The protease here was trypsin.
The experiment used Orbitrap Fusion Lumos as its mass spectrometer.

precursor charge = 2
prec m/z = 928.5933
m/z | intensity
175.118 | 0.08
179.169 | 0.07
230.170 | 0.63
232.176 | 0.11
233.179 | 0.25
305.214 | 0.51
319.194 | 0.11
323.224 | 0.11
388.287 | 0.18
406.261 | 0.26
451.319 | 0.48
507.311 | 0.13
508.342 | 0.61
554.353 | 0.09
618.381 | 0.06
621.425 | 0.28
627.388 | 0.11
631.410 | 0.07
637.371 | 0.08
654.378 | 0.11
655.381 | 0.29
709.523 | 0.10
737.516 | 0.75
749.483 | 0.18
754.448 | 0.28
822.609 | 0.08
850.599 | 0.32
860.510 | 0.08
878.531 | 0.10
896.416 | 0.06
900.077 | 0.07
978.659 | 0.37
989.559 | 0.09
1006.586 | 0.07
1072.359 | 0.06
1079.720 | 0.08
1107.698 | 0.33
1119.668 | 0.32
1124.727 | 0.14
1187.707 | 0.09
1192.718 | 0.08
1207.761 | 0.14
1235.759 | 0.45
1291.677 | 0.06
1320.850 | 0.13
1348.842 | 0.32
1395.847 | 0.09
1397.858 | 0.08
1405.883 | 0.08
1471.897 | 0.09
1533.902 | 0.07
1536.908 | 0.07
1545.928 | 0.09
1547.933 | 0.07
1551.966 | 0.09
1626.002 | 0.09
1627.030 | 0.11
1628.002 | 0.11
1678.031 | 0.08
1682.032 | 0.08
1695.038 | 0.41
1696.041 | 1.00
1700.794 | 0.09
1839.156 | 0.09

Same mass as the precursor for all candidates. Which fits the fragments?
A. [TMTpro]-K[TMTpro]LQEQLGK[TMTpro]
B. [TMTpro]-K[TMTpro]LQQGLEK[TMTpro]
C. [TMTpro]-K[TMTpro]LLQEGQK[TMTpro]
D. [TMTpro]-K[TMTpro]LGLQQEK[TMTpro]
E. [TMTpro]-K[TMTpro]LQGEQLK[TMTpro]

The answer is [TMTpro]-K[TMTpro]LQEQLGK[TMTpro], option A.

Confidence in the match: 99%
Fragment matches: [(451.32, "y1"), (508.34, "y2"), (621.43, "y3"), (749.48, "y4"), (878.53, "y5"), (1006.59, "y6"), (1119.67, "y7"), (737.52, "b1"), (850.60, "b2"), (978.66, "b3"), (1107.70, "b4"), (554.35, "b4++"), (1235.76, "b5"), (618.38, "b5++"), (1348.84, "b6"), (860.51, "y5-H2O"), (989.56, "y6-NH3"), (709.52, "a1"), (822.61, "a2"), (1207.76, "a5"), (1320.85, "a6"), (305.21, "tag ion")]